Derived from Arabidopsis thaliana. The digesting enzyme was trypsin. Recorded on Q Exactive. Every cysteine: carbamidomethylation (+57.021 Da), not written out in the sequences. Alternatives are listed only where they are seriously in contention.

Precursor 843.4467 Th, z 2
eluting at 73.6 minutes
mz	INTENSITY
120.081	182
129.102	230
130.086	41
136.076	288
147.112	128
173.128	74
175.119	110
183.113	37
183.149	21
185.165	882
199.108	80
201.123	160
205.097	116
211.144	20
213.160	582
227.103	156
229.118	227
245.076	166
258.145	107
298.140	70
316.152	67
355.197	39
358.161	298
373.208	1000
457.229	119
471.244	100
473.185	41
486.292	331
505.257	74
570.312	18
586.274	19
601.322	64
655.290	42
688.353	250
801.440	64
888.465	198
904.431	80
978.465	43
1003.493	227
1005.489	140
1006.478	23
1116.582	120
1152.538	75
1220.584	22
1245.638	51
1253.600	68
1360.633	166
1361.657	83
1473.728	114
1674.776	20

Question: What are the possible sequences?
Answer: VIIDELDSISDLPEK
Reliability: almost certain

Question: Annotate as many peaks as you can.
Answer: 129.102 [y1-H2O], 130.086 [y1-NH3], 147.112 [y1], 173.128 [int SI-CO], 183.113 [int SI-H2O], 183.149 [int LP-CO], 185.165 [a2], 199.108 [int PE-CO], 201.123 [int SI], 211.144 [int LP], 213.160 [b2], 227.103 [int PE], 229.118 [int ID], 245.076 [int DE], 258.145 [y2-H2O], 298.140 [int LDS-H2O], 316.152 [int LDS], 355.197 [y3-H2O], 358.161 [int IDE], 373.208 [y3], 471.244 [int IIDE], 473.185 [int DELD], 486.292 [y4], 570.312 [b5], 601.322 [y5], 688.353 [y6], 801.440 [y7], 888.465 [y8], 1003.493 [y9], 1116.582 [y10], 1245.638 [y11], 1360.633 [y12], 1473.728 [y13]

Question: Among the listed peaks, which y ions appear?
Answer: y1, y3, y4, y5, y6, y7, y8, y9, y10, y11, y12 and y13.

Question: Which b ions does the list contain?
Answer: b2 and b5.

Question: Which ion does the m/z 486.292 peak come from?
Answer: The signal at m/z 486.292 corresponds to y4, namely the last 4 residues (LPEK), charge 1+.

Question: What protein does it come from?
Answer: Pectinesterase 1 (PME1, Q43867), residues 111 to 125 (shared; other genes: 1).